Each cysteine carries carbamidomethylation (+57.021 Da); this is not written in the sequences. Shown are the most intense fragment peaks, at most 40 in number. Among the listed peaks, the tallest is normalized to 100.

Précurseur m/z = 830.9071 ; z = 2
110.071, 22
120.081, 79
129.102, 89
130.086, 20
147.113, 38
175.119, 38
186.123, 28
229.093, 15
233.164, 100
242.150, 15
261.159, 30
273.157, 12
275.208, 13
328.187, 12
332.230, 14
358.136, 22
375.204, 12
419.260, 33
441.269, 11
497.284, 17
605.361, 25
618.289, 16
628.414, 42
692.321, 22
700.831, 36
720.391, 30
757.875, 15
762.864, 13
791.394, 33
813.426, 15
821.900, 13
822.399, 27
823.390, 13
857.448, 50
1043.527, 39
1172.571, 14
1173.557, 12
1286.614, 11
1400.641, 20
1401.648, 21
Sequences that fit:
  FINNEWHDSVSGKK (0.99)
Chemical formula: C74H109N21O23
Cleavages seen: 11 of 13
Stretches of unproven order: F1-I2, S9-V10
Assignments: 110.071: H immonium, 120.081: F immonium, 129.102: y1-H2O, 130.086: y1-NH3, 147.113: y1, 186.123: internal GK, 229.093: internal NN, 233.164: a2, 261.159: b2, 273.157: internal SGK, 275.208: y2, 332.230: y3, 358.136: internal NNE, 375.204: b3, 419.260: y4, 605.361: y6, 618.289: b5, 692.321: y12-NH3++, 700.831: y12++, 720.391: y7, 821.900: parent-H2O++, 822.399: parent-NH3++, 857.448: y8, 1043.527: y9, 1172.571: y10, 1286.614: y11

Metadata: Sample from Homo sapiens. Sample conditions: run type: fraction series; strain: MHCC97H; material: cells; health: hepatocellular carcinoma; method: Q Exactive, data-dependent LC-MS/MS. Note that fragmentation was by HCD.